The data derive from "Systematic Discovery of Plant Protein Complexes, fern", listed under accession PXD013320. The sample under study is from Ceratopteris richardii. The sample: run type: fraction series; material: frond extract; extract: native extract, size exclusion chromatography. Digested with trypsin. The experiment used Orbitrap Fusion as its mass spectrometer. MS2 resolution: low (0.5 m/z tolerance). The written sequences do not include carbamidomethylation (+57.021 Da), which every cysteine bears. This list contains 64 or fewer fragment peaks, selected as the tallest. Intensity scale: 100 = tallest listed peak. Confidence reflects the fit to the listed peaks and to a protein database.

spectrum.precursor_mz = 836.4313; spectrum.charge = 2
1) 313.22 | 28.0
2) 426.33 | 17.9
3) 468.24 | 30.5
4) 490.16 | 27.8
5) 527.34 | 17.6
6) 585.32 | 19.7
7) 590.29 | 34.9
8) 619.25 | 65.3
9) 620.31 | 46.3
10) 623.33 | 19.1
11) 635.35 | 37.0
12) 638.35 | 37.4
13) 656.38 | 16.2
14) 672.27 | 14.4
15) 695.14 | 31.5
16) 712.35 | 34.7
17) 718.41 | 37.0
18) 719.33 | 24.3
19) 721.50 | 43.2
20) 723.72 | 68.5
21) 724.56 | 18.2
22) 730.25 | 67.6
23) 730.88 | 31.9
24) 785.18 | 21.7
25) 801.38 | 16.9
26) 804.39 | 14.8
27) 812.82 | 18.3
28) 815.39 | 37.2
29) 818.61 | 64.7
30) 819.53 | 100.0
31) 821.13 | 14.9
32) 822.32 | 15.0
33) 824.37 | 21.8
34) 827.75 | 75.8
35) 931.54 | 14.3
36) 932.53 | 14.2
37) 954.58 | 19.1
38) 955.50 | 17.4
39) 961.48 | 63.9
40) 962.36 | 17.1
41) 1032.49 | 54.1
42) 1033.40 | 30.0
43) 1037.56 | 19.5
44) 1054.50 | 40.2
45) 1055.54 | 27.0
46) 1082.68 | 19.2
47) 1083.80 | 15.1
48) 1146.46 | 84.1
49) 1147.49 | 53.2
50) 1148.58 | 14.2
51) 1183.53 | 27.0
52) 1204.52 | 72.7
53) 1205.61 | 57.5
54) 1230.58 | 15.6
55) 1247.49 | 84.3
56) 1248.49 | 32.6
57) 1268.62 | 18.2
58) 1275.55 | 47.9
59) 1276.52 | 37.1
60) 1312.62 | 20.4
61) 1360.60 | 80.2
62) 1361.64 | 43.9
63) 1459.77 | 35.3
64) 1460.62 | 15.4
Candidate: LIGLAGDTNVQGEEQK
Confidence in the match: 99%
Next best: none close
PTMs: none
Formula: C70H118N20O27
Backbone bonds with an ion: 9 of 15
Stretches of unproven order: L1-G3, N9-V10, G12-E13, E14-K16
Peak labels: {"468.24": "b5", "590.29": "y5", "623.33": "b7-NH3", "638.35": "y12++", "695.14": "y13++", "718.41": "y6", "827.75": "precursor-H2O++", "931.54": "y8", "954.58": "b10", "1032.49": "y9", "1033.40": "y9 iso1", "1082.68": "b11", "1083.80": "b11 iso1", "1147.49": "y10", "1148.58": "y10 iso1", "1204.52": "y11", "1205.61": "y11 iso1", "1268.62": "b13", "1275.55": "y12", "1276.52": "y12 iso1"}